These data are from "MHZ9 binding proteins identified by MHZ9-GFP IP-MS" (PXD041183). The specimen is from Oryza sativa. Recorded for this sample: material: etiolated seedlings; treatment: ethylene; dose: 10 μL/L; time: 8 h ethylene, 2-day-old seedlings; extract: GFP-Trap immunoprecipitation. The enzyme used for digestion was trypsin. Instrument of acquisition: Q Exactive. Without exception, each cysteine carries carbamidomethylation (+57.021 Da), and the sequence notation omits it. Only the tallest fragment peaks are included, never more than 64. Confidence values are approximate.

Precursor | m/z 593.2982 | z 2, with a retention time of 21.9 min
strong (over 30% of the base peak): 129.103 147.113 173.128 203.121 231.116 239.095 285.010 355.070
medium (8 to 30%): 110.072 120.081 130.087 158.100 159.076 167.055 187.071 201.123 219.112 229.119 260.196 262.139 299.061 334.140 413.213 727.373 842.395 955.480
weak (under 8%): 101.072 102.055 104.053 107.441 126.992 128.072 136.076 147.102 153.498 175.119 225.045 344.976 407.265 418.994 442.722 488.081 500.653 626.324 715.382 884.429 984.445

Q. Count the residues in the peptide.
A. Peptide length = 11 residues.

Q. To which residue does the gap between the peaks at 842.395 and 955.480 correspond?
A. The match is leucine or isoleucine (L/I): gap 113.085, residue mass 113.084.

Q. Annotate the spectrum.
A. y1 +K at 147.113, y3 +HE at 413.213, y6 +AAA at 626.324, y7 +T at 727.373, y8 +D at 842.395, y9 +I at 955.480, b2 +MV at 231.116, y1-H2O at 129.103, y1-NH3 at 130.087, a2 at 203.121, imm(E) at 102.055, imm(M) at 104.053, imm(H) at 110.072

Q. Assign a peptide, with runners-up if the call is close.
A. MVIDTAAAHEK
Certainty: 99%

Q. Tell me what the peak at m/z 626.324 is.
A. The peak at m/z 626.324 is y6: the last 6 residues (AAAHEK), charge 1+.

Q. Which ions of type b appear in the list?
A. b2.